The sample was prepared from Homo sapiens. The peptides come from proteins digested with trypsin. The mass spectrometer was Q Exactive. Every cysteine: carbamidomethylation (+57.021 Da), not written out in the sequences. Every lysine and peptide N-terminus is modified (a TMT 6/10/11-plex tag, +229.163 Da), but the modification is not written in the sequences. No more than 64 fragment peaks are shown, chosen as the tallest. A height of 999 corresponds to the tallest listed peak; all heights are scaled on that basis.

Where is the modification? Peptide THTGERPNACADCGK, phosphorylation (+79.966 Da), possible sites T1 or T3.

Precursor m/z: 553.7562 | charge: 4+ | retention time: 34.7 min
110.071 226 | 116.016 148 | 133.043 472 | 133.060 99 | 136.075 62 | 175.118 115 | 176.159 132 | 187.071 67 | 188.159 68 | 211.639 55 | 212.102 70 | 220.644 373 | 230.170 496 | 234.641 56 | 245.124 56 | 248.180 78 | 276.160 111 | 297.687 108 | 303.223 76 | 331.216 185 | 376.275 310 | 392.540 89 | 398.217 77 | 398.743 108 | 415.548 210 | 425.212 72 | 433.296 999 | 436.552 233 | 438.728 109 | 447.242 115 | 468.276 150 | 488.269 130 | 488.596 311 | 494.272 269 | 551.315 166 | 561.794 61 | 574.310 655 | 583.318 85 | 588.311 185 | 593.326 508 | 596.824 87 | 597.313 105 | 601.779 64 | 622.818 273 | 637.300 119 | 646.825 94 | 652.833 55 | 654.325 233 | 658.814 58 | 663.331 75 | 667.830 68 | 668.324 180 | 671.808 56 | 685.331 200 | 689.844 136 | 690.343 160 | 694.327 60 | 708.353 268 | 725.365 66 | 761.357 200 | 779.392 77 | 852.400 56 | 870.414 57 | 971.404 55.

Site assignment: T3 (THT(ph)GERPNACADCGK). A modification at T3 accounts for b2^2 at 234.641, b1 at 331.216 and b2 at 468.276, whereas one at T1 does not.

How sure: high, 99%
Fragment matches:
433.296,y2
593.326,y3
230.170,whole tag
133.043,immonium C(cam)
376.275,y1
708.353,y4
110.071,immonium H
761.357,b12-H3PO4^2
331.216,b1
588.311,b9-H3PO4^2
668.324,b10-H3PO4^2
551.315,b3-H3PO4
690.343,y4-H2O
468.276,b2
637.300,b9^2
447.242,b6-H3PO4^2
276.160,b3-H3PO4^2
779.392,y5
303.223,a1
601.779,b8^2
234.641,b2^2